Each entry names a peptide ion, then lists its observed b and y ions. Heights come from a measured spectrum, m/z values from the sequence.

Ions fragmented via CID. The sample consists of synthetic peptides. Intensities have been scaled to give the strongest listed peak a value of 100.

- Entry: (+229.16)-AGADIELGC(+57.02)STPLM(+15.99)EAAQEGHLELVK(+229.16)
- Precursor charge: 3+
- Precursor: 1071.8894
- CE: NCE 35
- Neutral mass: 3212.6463
| m/z | I | Ion |
| :--- | :--- | :--- |
| 358.229 | 9 | b2 |
| 376.276 | 43 | y1 |
| 429.266 | 4 | b3 |
| 475.344 | 30 | y2 |
| 484.311 | 9 | y6++ |
| 512.821 | 4 | y7++ |
| 544.293 | 57 | b4 |
| 588.428 | 30 | y3 |
| 657.377 | 22 | b5 |
| 676.890 | 9 | y10++ |
| 712.409 | 17 | y11++ |
| 717.471 | 57 | y4 |
| 776.930 | 4 | y12++ |
| 786.419 | 35 | b6 |
| 830.555 | 39 | y5 |
| 850.448 | 4 | y13++ |
| 899.504 | 35 | b7 |
| 955.516 | 65 | y15++ |
| 956.525 | 30 | b8 |
| 967.614 | 13 | y6 |
| 1006.040 | 13 | y16++ |
| 1024.635 | 43 | y7 |
| 1049.556 | 9 | y17++ |
| 1116.556 | 22 | b9 |
| 1129.572 | 4 | y18++ |
| 1153.678 | 26 | y8 |
| 1158.082 | 13 | y19++ |
| 1192.557 | 26 | b21++ |
| 1203.588 | 17 | b10 |
| 1214.624 | 17 | y20++ |
| 1249.099 | 35 | b22++ |
| 1281.736 | 30 | y9 |
| 1304.635 | 100 | b11 |
| 1313.620 | 30 | b23++ |
| 1335.688 | 43 | y22++ |
| 1352.774 | 22 | y10 |
| 1370.162 | 26 | b24++ |
| 1393.201 | 13 | y23++ |
| 1419.696 | 57 | b25++ |
| 1423.811 | 9 | y11 |
| 1457.230 | 9 | y25++ |
| 1514.772 | 17 | b13 |
| 1552.853 | 9 | y12 |
| 1790.850 | 4 | b15 |
| 1910.026 | 4 | y15 |
| 1932.924 | 4 | b17 |
END

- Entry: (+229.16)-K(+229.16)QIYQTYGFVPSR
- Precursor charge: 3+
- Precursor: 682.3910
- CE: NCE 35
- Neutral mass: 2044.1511
| m/z | I | Ion |
| :--- | :--- | :--- |
| 294.218 | 10 | b1++ |
| 303.174 | 3 | y5++ |
| 358.247 | 43 | b2++ |
| 359.204 | 30 | y3 |
| 414.789 | 67 | b3++ |
| 458.272 | 10 | y4 |
| 496.321 | 40 | b4++ |
| 560.350 | 67 | b5++ |
| 587.428 | 12 | b1 |
| 605.341 | 14 | y5 |
| 609.301 | 1 | y10++ |
| 610.874 | 46 | b6++ |
| 662.362 | 61 | y6 |
| 665.843 | 2 | y11++ |
| 692.405 | 26 | b7++ |
| 715.487 | 8 | b2 |
| 720.916 | 55 | b8++ |
| 794.450 | 100 | b9++ |
| 825.425 | 49 | y7 |
| 828.571 | 12 | b3 |
| 843.985 | 66 | b10++ |
| 892.511 | 1 | b11++ |
| 926.473 | 51 | y8 |
| 936.027 | 20 | b12++ |
| 991.634 | 10 | b4 |
| 1054.532 | 24 | y9 |
| 1119.693 | 5 | b5 |
| 1217.595 | 24 | y10 |
| 1220.740 | 2 | b6 |
| 1330.679 | 4 | y11 |
| 1440.825 | 1 | b8 |
| 1458.738 | 4 | y12 |
END

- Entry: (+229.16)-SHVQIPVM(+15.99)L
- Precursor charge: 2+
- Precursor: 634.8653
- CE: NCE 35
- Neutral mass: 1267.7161
| m/z | I | Ion |
| :--- | :--- | :--- |
| 279.137 | 10 | y2 |
| 341.198 | 2 | b4++ |
| 397.740 | 4 | b5++ |
| 446.266 | 2 | b6++ |
| 454.261 | 1 | b2 |
| 475.258 | 72 | y4 |
| 495.800 | 9 | b7++ |
| 553.330 | 6 | b3 |
| 569.318 | 37 | b8++ |
| 588.343 | 7 | y5 |
| 681.388 | 11 | b4 |
| 716.401 | 3 | y6 |
| 794.472 | 100 | b5 |
| 990.593 | 10 | b7 |
END

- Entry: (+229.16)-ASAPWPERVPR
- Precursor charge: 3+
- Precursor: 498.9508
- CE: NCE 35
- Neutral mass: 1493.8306
| m/z | I | Ion |
| :--- | :--- | :--- |
| 175.119 | 7 | y1 |
| 264.174 | 32 | y4++ |
| 272.172 | 10 | y2 |
| 301.207 | 5 | b1 |
| 328.696 | 1 | y5++ |
| 371.240 | 14 | y3 |
| 377.222 | 21 | y6++ |
| 388.239 | 7 | b2 |
| 459.276 | 100 | b3 |
| 470.262 | 2 | y7++ |
| 518.788 | 10 | y8++ |
| 527.341 | 5 | y4 |
| 554.307 | 6 | y9++ |
| 556.329 | 11 | b4 |
| 562.806 | 14 | b8++ |
| 597.823 | 14 | y10++ |
| 612.340 | 16 | b9++ |
| 656.384 | 2 | y5 |
| 660.867 | 15 | b10++ |
| 742.409 | 33 | b5 |
| 753.437 | 11 | y6 |
| 839.461 | 2 | b6 |
| 968.504 | 8 | b7 |
END

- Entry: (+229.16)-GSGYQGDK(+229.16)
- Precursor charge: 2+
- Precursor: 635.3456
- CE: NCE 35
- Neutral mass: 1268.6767
| m/z | I | Ion |
| :--- | :--- | :--- |
| 287.192 | 3 | b1 |
| 374.224 | 6 | b2 |
| 376.276 | 91 | y1 |
| 431.245 | 7 | b3 |
| 491.303 | 6 | y2 |
| 548.324 | 15 | y3 |
| 594.308 | 17 | b4 |
| 676.383 | 6 | y4 |
| 722.367 | 9 | b5 |
| 779.389 | 3 | b6 |
| 839.446 | 8 | y5 |
| 894.415 | 100 | b7 |
| 896.468 | 11 | y6 |
| 983.500 | 6 | y7 |
END

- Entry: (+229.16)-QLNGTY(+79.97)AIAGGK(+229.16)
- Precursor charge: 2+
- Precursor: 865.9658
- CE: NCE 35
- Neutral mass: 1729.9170
| m/z | I | Ion |
| :--- | :--- | :--- |
| 358.229 | 18 | b1 |
| 373.242 | 1 | y6++ |
| 376.276 | 81 | y1 |
| 433.297 | 9 | y2 |
| 471.313 | 15 | b2 |
| 490.319 | 22 | y3 |
| 561.356 | 26 | y4 |
| 585.356 | 28 | b3 |
| 630.813 | 2 | y10++ |
| 642.377 | 9 | b4 |
| 674.440 | 100 | y5 |
| 687.355 | 2 | y11++ |
| 743.425 | 6 | b5 |
| 745.477 | 10 | y6 |
| 986.455 | 4 | b6 |
| 988.507 | 5 | y7 |
| 1057.492 | 30 | b7 |
| 1089.554 | 6 | y8 |
| 1146.576 | 22 | y9 |
| 1170.576 | 15 | b8 |
| 1241.613 | 14 | b9 |
| 1260.619 | 15 | y10 |
| 1298.634 | 5 | b10 |
| 1355.656 | 49 | b11 |
| 1373.703 | 15 | y11 |
END

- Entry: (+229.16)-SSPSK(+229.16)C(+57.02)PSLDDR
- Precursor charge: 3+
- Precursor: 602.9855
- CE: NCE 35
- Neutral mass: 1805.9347
| m/z | I | Ion |
| :--- | :--- | :--- |
| 175.119 | 5 | y1 |
| 290.146 | 34 | y2 |
| 317.202 | 2 | b1 |
| 404.234 | 3 | b2 |
| 405.173 | 1 | y3 |
| 473.292 | 4 | b5++ |
| 553.307 | 12 | b6++ |
| 588.319 | 3 | b4 |
| 645.350 | 4 | b8++ |
| 701.892 | 4 | b9++ |
| 702.342 | 8 | y6 |
| 745.877 | 2 | y11++ |
| 759.405 | 100 | b10++ |
| 816.919 | 29 | b11++ |
END